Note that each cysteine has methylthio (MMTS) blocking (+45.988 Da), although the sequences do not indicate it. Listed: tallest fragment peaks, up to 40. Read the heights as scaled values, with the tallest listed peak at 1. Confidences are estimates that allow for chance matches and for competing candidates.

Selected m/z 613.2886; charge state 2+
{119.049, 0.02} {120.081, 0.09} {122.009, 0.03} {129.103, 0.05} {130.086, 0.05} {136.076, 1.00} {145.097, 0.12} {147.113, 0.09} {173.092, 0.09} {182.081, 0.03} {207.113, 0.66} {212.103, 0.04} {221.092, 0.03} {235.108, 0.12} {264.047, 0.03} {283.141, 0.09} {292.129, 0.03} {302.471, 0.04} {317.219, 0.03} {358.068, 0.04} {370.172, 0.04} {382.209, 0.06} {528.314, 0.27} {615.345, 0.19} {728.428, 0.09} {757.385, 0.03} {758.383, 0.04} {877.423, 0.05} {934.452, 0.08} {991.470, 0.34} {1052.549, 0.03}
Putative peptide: AYGGCLSPNAVK (99%)
Explained intensity: 86% | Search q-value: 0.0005 | Protein match: Large ribosomal subunit protein eL34 (rpl-34, A3QMC5) | Location: 75-86 | Species: Caenorhabditis elegans | Precursor neutral mass: 1224.563 Da
Ion assignments: {"147.11": "y1", "317.22": "y3", "528.31": "y5", "615.35": "y6", "728.43": "y7", "877.42": "y8", "934.45": "y9", "991.47": "y10", "235.11": "b2", "292.13": "b3", "129.10": "y1-H2O", "130.09": "y1-NH3", "207.11": "a2", "212.10": "internal PN", "221.09": "internal YG", "264.05": "internal GGC", "283.14": "internal PNA", "370.17": "internal SPNA", "382.21": "internal PNAV", "136.08": "Y immonium"}

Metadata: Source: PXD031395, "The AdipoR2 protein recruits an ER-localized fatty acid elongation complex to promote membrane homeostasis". The study's record names Caenorhabditis elegans and Homo sapiens. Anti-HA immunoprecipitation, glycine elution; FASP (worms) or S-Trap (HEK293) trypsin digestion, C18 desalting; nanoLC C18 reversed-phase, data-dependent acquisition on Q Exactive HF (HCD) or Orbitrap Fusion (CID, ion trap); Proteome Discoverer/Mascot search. Sample conditions: material: whole worms; genotype: HA::PAQR-2 (endogenous tag); extract: anti-HA immunoprecipitate; method: Q Exactive HF, HCD. Proteins were digested with trypsin. The fragmentation method was HCD.